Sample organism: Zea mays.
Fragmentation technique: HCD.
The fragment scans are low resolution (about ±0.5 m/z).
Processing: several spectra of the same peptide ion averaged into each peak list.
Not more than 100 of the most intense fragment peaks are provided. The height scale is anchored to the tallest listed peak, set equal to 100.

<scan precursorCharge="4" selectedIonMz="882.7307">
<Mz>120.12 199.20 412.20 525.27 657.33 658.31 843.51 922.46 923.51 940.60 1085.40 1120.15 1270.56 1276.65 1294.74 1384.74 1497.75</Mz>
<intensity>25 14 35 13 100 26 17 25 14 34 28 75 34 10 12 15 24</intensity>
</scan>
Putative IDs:
1. AVGALIALYERAVGIYASLVNINAYHQPGVEAGK - fairly high
Modifications: none
Formula: C161H255N43O46
Matched intensity: 90%
Backbone bonds with an ion: 10 of 33
Order taken from the database: A1-V2, G3-L5, A7-L8, Y9-E10, R11-G14, I15-I22, N23-A24, H26-Q27, P28-K34
Assigned peaks: y7+ (657.33), y32+++ (1120.15), b5+ (412.20), y26+++ (940.60), y12+ (1270.56), y10+ (1085.40), y7+ isotope (658.31), y9+ (922.46), y14+ or b15+ (1497.75), y24+++ (843.51), b14+ (1384.74), y9+ isotope (923.51), b6+ (525.27), b25-H2O++ (1294.74)